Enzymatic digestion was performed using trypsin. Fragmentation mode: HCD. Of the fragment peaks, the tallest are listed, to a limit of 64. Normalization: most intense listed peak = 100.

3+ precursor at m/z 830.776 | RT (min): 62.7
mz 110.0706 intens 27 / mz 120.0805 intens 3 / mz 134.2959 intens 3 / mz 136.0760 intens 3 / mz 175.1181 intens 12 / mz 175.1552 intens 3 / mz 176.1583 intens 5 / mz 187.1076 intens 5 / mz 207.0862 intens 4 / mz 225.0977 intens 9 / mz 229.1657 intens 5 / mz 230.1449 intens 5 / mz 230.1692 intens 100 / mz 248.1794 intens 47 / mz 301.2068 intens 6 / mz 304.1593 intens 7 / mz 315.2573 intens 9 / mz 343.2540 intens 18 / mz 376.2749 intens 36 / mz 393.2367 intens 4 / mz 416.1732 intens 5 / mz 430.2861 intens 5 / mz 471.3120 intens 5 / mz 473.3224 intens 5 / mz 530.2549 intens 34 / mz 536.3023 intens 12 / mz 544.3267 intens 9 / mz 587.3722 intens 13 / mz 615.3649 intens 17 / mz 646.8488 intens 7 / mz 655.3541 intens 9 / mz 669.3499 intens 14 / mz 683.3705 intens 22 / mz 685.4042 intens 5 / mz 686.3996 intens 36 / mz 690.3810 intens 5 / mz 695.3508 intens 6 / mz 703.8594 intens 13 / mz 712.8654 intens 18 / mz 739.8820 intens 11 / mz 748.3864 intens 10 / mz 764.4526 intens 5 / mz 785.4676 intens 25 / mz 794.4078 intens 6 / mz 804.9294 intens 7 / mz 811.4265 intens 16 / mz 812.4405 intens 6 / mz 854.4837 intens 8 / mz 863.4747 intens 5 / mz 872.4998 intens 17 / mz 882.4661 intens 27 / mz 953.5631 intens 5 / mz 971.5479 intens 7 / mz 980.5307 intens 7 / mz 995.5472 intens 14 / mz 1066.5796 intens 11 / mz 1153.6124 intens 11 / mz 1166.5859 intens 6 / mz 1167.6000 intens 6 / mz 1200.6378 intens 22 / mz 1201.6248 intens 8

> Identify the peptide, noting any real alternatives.
  (+229.16)-ISNAAVSVNDHSALAQFC(+57.02)K(+229.16) | 99%

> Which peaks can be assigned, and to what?
y_1 at 376.2749 | y_2 at 536.3023 | y_3 at 683.3705 | y_4 at 811.4265 | y_5 at 882.4661 | y_6 at 995.5472 | y_7 at 1066.5796 | y_8 at 1153.6124 | b_1 at 343.2540 | b_2 at 430.2861 | b_3 at 544.3267 | b_4 at 615.3649 | b_5 at 686.3996 | b_6 at 785.4676 | b_7 at 872.4998 | b_10 at 1200.6378 | b_11^2+ at 669.3499 | b_12^2+ at 712.8654 | b_13^2+ at 748.3864 | b_14^2+ at 804.9294 | y_4-NH3 at 794.4078 | b_7-H2O at 854.4837 | b_8-H2O at 953.5631 | b_12-H2O^2+ at 703.8594 | b_13-NH3^2+ at 739.8820 | a_1 at 315.2573 | a_4 at 587.3722 | internal VS at 187.1076 | internal HS-H2O at 207.0862 | internal HS at 225.0977 | internal SVND at 416.1732 | Imm-H at 110.0706 | Imm-F at 120.0805 | whole tag at 230.1692

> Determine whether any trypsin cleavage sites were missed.
No missed sites.

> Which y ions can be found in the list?
y1, y2, y3, y4, y5, y6, y7 and y8.

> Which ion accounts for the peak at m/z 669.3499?
m/z 669.3499 represents b_11^2+, namely the first 11 residues (ISNAAVSVNDH), charge 2+.